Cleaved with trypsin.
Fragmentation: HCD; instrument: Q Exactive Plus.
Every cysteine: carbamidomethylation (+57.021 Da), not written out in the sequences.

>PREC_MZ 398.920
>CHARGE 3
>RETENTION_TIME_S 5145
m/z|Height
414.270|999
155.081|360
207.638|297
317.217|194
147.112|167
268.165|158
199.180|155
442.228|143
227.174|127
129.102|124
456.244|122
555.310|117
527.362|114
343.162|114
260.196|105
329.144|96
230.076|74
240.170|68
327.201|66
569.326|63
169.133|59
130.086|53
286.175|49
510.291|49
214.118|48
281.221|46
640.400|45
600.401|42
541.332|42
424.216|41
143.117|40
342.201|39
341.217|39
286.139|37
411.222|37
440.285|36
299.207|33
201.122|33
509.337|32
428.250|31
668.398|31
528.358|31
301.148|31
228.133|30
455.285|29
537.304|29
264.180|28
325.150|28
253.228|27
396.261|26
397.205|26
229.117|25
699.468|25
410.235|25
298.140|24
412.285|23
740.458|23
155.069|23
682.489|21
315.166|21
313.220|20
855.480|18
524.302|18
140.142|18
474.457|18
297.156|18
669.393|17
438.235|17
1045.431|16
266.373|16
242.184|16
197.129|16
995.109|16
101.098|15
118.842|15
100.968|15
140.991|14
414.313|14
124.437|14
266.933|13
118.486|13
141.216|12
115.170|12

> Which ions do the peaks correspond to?
- y_1, 147.112
- y_2, 260.196
- y_3, 317.217
- y_4, 414.270
- y_4^2, 207.638
- y_5^2, 264.180
- y_8, 740.458
- y_9^2, 428.250
- y_11^2, 541.332
- b_2, 227.174
- b_4, 455.285
- b_6, 569.326
- b_7, 668.398
- y_1-H2O, 129.102
- y_1-NH3, 130.086
- y_2-H2O, 242.184
- y_3-H2O, 299.207
- y_4-H2O, 396.261
- a_2, 199.180
- a_7, 640.400
- int. PG, 155.081
- int. LD-CO, 201.122
- int. GGV, 214.118
- int. LD, 229.117
- int. DGG, 230.076
- int. IPG, 268.165
- int. LDG, 286.139
- int. GGVI, 327.201
- int. DGGV, 329.144
- int. LLD, 342.201
- int. LDGG, 343.162

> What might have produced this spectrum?
LLLDGGVIPGIK
Match probability: 99%
Other possibilities: none in contention

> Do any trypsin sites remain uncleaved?
Zero.

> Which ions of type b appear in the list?
b2, b4, b6 and b7.

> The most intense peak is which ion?
m/z: 414.270 | Ion: y_4 | Description: the last 4 residues (PGIK), charge 1+

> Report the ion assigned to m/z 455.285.
mz=455.285; ion=b_4; description=the first 4 residues (LLLD), charge 1+